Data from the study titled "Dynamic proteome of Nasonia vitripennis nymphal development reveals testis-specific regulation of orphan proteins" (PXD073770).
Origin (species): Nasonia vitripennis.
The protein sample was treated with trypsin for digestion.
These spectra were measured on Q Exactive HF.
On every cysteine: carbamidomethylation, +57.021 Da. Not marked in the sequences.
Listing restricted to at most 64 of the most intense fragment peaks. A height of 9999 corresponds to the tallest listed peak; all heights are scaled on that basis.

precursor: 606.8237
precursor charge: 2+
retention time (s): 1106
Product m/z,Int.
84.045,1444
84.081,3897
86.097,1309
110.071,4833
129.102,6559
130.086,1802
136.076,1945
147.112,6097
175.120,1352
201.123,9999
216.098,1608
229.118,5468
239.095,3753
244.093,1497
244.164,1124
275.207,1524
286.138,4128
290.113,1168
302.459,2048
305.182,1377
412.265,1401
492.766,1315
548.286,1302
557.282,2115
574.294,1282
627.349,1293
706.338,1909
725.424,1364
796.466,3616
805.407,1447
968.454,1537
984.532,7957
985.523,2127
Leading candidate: VEGMAELAHKK - 99%
Formula: C52H89N15O16S
Calculated monoisotopic mass: 1211.6332 Da
Precursor mass error: -0.3 ppm
Explained intensity: 72%
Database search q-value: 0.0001
Source protein: phosphoserine transaminase (100116064, A0A7M7LLB6)
Measured neutral mass: 1211.633 Da
Order not shown by the fragments: E6-A8
Fragment ions: 147.112 y1, 275.207 y2, 412.265 y3, 725.424 y6, 796.466 y7, 984.532 y9, 492.766 y9++, 557.282 y10++, 229.118 b2, 286.138 b3, 129.102 y1-H2O, 130.086 y1-NH3, 548.286 y10-H2O++, 201.123 a2, 84.045 E-H2O immonium, 84.081 K-NH3 immonium, 86.097 L/I immonium, 110.071 H immonium